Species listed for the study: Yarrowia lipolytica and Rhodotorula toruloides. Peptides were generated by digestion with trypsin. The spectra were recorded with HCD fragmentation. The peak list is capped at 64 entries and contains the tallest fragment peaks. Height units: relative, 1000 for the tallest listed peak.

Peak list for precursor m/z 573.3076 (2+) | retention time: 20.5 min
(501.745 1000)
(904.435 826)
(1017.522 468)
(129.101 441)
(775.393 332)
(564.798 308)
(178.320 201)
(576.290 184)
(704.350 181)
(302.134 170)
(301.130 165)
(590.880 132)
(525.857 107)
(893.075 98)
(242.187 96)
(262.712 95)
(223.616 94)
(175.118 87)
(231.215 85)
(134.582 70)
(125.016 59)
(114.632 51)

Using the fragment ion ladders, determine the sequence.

The precursor at m/z 573.3076, charge 2+, has a neutral mass of 1144.601 Da.

y series read C-terminus first; origin at water plus a proton (19.018):
y1 175.118: +156.100 = R
y? 576.290: +401.172 = a stretch of undetermined residues
y? 704.350: +128.060 = Q
y? 775.393: +71.043 = A
y? 904.435: +129.042 = E
y? 1017.522: +113.087 = L/I
Delta (MH+ - last y): 128.09 = K

That gives KLEAQ<401.172>R; these steps do not settle the rest. I and L are not distinguished.

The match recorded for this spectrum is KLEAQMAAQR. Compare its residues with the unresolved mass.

MAAQ accounts for the 401.172 gap (calc. 401.173).
Peptide mass: 1144.602 Da (calculated).

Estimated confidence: 99%
Assigned peaks: 175.118 [y1+], 242.187 [b2+], 564.798 [parent-NH3++], 576.290 [y5+], 704.350 [y6+], 775.393 [y7+], 904.435 [y8+], 1017.522 [y9+]